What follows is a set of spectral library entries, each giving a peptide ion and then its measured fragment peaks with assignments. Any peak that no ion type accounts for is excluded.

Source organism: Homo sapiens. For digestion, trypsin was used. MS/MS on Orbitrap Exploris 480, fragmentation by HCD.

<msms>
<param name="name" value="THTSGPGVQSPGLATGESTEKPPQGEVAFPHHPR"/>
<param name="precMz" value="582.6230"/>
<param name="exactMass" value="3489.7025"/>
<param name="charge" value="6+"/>
<msms>
<p mz="120.081" intensity="63" assignment="immonium F"/>
<p mz="175.119" intensity="31" assignment="y1"/>
<p mz="239.114" intensity="29" assignment="b2"/>
<p mz="242.113" intensity="14" assignment="internal SGP"/>
<p mz="268.166" intensity="17" assignment="internal PGL"/>
<p mz="272.173" intensity="27" assignment="y2"/>
<p mz="322.175" intensity="38" assignment="y5(2+)"/>
<p mz="339.204" intensity="15" assignment="internal PGLA"/>
<p mz="369.183" intensity="17" assignment="b8(2+)"/>
<p mz="409.235" intensity="22" assignment="y3"/>
<p mz="484.212" intensity="20" assignment="b5"/>
<p mz="490.252" intensity="29" assignment="y13(3+)"/>
<p mz="490.585" intensity="31" assignment="y13(3+) iso1"/>
<p mz="546.287" intensity="14" assignment="y4"/>
<p mz="573.791" intensity="14" assignment="y10(2+)"/>
<p mz="574.289" intensity="14" assignment="y10(2+) iso1"/>
<p mz="610.300" intensity="17" assignment="b13(2+)"/>
<p mz="620.282" intensity="16" assignment="b7-H2O"/>
<p mz="626.319" intensity="17" assignment="y5-NH3"/>
<p mz="638.287" intensity="86" assignment="b7"/>
<p mz="638.661" intensity="18" assignment="y17(3+)"/>
<p mz="643.341" intensity="79" assignment="y5"/>
<p mz="677.828" intensity="26" assignment="y12-NH3(2+)"/>
<p mz="686.351" intensity="24" assignment="y12(2+)"/>
<p mz="709.357" intensity="13" assignment="a8"/>
<p mz="719.347" intensity="16" assignment="b8-H2O"/>
<p mz="734.874" intensity="100" assignment="y13(2+)"/>
<p mz="737.363" intensity="42" assignment="b8"/>
<p mz="790.406" intensity="32" assignment="y6"/>
<p mz="861.444" intensity="33" assignment="y7"/>
<p mz="865.422" intensity="14" assignment="b9"/>
<p mz="1146.580" intensity="13" assignment="y10"/>
</msms>
</msms>
Chance of being right: 99%

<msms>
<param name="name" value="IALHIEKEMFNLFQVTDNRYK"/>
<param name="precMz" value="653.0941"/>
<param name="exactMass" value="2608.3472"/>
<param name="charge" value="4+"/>
<msms>
<p mz="120.081" intensity="100" assignment="immonium F"/>
<p mz="129.102" intensity="17" assignment="y1-H2O"/>
<p mz="136.076" intensity="16" assignment="immonium Y"/>
<p mz="147.112" intensity="6" assignment="y1"/>
<p mz="157.133" intensity="10" assignment="a2"/>
<p mz="185.128" intensity="11" assignment="b2"/>
<p mz="290.663" intensity="4" assignment="y4(2+)"/>
<p mz="322.188" intensity="6" assignment="internal ALH"/>
<p mz="375.203" intensity="4" assignment="internal FNL"/>
<p mz="398.699" intensity="6" assignment="y6(2+)"/>
<p mz="435.271" intensity="6" assignment="b4"/>
<p mz="503.749" intensity="5" assignment="y8-NH3(2+)"/>
<p mz="580.319" intensity="16" assignment="y4"/>
<p mz="655.335" intensity="6" assignment="b11-NH3(2+)"/>
<p mz="663.842" intensity="6" assignment="b11(2+)"/>
<p mz="677.393" intensity="4" assignment="b6"/>
<p mz="695.346" intensity="13" assignment="y5"/>
<p mz="711.877" intensity="4" assignment="b12-NH3(2+)"/>
<p mz="720.390" intensity="10" assignment="b12(2+)"/>
<p mz="772.893" intensity="4" assignment="y12(2+)"/>
<p mz="796.394" intensity="33" assignment="y6"/>
<p mz="878.426" intensity="4" assignment="y7-NH3"/>
<p mz="895.461" intensity="21" assignment="y7"/>
<p mz="1006.499" intensity="8" assignment="y8-NH3"/>
<p mz="1023.517" intensity="15" assignment="y8"/>
<p mz="1170.581" intensity="6" assignment="y9"/>
</msms>
</msms>
Chance of being right: 99%

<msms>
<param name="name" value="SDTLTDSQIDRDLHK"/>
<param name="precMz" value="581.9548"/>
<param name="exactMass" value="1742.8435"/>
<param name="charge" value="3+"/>
<msms>
<p mz="129.102" intensity="100" assignment="y1-H2O"/>
<p mz="130.086" intensity="23" assignment="y1-NH3"/>
<p mz="147.113" intensity="34" assignment="y1"/>
<p mz="175.072" intensity="26" assignment="a2"/>
<p mz="203.066" intensity="36" assignment="b2"/>
<p mz="266.159" intensity="8" assignment="y2-H2O"/>
<p mz="284.170" intensity="9" assignment="y2"/>
<p mz="286.103" intensity="14" assignment="b3-H2O"/>
<p mz="304.114" intensity="14" assignment="b3"/>
<p mz="397.257" intensity="9" assignment="y3"/>
<p mz="547.289" intensity="6" assignment="y9-H2O(2+)"/>
<p mz="556.295" intensity="13" assignment="y9(2+)"/>
<p mz="605.295" intensity="5" assignment="y10-NH3(2+)"/>
<p mz="613.810" intensity="11" assignment="y10(2+)"/>
<p mz="655.321" intensity="14" assignment="y11-H2O(2+)"/>
<p mz="664.332" intensity="44" assignment="y11(2+)"/>
<p mz="668.373" intensity="7" assignment="y5"/>
<p mz="720.868" intensity="16" assignment="y12(2+)"/>
<p mz="762.394" intensity="6" assignment="y13-H2O(2+)"/>
<p mz="771.397" intensity="14" assignment="y13(2+)"/>
<p mz="896.484" intensity="6" assignment="y7"/>
</msms>
</msms>
Chance of being right: 99%

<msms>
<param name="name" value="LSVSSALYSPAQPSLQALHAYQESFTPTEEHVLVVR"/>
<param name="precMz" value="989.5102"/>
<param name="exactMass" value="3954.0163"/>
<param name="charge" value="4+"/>
<msms>
<p mz="120.081" intensity="16" assignment="immonium F"/>
<p mz="136.076" intensity="16" assignment="immonium Y"/>
<p mz="141.102" intensity="7" assignment="internal PA-CO"/>
<p mz="169.097" intensity="16" assignment="internal PA"/>
<p mz="175.119" intensity="20" assignment="y1"/>
<p mz="185.092" intensity="13" assignment="internal SP"/>
<p mz="187.108" intensity="9" assignment="internal SV"/>
<p mz="200.103" intensity="5" assignment="internal AQ"/>
<p mz="201.124" intensity="15" assignment="b2"/>
<p mz="228.098" intensity="10" assignment="internal SSA-H2O"/>
<p mz="238.119" intensity="6" assignment="internal SPA-H2O"/>
<p mz="246.109" intensity="7" assignment="internal SSA"/>
<p mz="251.103" intensity="5" assignment="internal YS"/>
<p mz="256.129" intensity="23" assignment="internal SPA"/>
<p mz="272.160" intensity="8" assignment="internal SAL"/>
<p mz="274.140" intensity="6" assignment="internal SVS"/>
<p mz="274.187" intensity="10" assignment="y2"/>
<p mz="282.182" intensity="11" assignment="b3-H2O"/>
<p mz="297.156" intensity="60" assignment="internal PAQ"/>
<p mz="359.191" intensity="10" assignment="internal SSAL"/>
<p mz="369.214" intensity="6" assignment="b4-H2O"/>
<p mz="373.255" intensity="6" assignment="y3"/>
<p mz="384.188" intensity="23" assignment="internal SPAQ"/>
<p mz="387.223" intensity="5" assignment="b4"/>
<p mz="426.233" intensity="11" assignment="internal QPSL"/>
<p mz="486.340" intensity="11" assignment="y4"/>
<p mz="497.272" intensity="10" assignment="internal PSLQA"/>
<p mz="527.282" intensity="32" assignment="b6-H2O"/>
<p mz="541.304" intensity="8" assignment="y9(2+)"/>
<p mz="545.294" intensity="10" assignment="b6"/>
<p mz="585.407" intensity="5" assignment="y5"/>
<p mz="589.829" intensity="30" assignment="y10(2+)"/>
<p mz="640.360" intensity="18" assignment="y11(2+)"/>
<p mz="851.519" intensity="10" assignment="y7"/>
<p mz="917.794" intensity="7" assignment="y24(3+)"/>
<p mz="939.486" intensity="6" assignment="y34(4+)"/>
<p mz="1016.528" intensity="18" assignment="y27(3+)"/>
<p mz="1045.537" intensity="10" assignment="y28(3+)"/>
<p mz="1071.547" intensity="14" assignment="y18(2+)"/>
<p mz="1081.592" intensity="8" assignment="y9"/>
<p mz="1178.653" intensity="88" assignment="y10"/>
<p mz="1219.115" intensity="6" assignment="y21-NH3(2+)"/>
<p mz="1279.698" intensity="26" assignment="y11"/>
<p mz="1284.661" intensity="7" assignment="b13-NH3"/>
<p mz="1327.662" intensity="8" assignment="y23(2+)"/>
<p mz="1367.203" intensity="9" assignment="y24-H2O(2+)"/>
<p mz="1367.700" intensity="18" assignment="y24-NH3(2+)"/>
<p mz="1376.211" intensity="100" assignment="y24(2+)"/>
<p mz="1426.761" intensity="12" assignment="y12"/>
<p mz="1431.721" intensity="11" assignment="y25-NH3(2+)"/>
<p mz="1475.759" intensity="7" assignment="y26(2+)"/>
<p mz="1513.792" intensity="14" assignment="y13"/>
<p mz="1515.789" intensity="5" assignment="y27-NH3(2+)"/>
<p mz="1524.279" intensity="14" assignment="y27(2+)"/>
<p mz="1642.850" intensity="10" assignment="y14"/>
<p mz="1770.918" intensity="8" assignment="y15"/>
<p mz="1933.944" intensity="8" assignment="y16"/>
<p mz="2004.992" intensity="7" assignment="y17"/>
</msms>
</msms>
Chance of being right: 99%